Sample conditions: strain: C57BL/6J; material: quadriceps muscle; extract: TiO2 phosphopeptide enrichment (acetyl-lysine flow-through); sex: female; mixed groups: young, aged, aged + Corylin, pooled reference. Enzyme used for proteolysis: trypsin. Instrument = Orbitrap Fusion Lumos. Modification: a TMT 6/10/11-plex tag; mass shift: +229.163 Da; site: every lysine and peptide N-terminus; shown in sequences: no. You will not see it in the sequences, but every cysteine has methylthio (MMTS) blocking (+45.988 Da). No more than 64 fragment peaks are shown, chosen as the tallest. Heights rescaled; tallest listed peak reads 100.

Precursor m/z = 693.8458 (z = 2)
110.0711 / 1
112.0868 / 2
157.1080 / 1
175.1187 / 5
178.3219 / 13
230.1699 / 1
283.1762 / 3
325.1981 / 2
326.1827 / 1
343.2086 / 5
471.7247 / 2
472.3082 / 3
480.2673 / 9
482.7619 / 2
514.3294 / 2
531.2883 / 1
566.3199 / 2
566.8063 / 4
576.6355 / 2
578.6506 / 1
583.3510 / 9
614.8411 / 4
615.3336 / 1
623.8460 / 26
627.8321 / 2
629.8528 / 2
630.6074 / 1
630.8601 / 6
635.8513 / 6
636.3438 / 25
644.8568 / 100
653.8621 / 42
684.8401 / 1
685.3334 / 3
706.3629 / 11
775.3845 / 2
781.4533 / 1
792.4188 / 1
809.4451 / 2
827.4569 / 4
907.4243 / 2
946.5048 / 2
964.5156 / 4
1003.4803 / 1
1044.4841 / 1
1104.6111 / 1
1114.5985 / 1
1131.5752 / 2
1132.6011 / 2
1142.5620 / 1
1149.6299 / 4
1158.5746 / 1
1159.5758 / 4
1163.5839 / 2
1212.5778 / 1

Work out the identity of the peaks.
[(110.0711, "imm H"), (112.0868, "imm R-NH3"), (157.1080, "y1-H2O"), (175.1187, "y1"), (230.1699, "whole tag"), (325.1981, "y3-H2O"), (326.1827, "y3-NH3"), (343.2086, "y3"), (480.2673, "y4"), (514.3294, "b3"), (583.3510, "b4-H3PO4"), (644.8568, "parent-H3PO4++"), (684.8401, "parent-H2O++"), (685.3334, "parent-NH3++"), (706.3629, "y6"), (775.3845, "y7-H3PO4"), (809.4451, "b6-H3PO4"), (907.4243, "b6"), (946.5048, "b7-H3PO4"), (1044.4841, "b7"), (1114.5985, "b9-H3PO4"), (1212.5778, "b9")]

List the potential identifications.
GARS[+79.9663]PEHPAR, 99%

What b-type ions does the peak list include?
b3, b6, b7 and b9.

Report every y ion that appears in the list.
y1, y3, y4 and y6.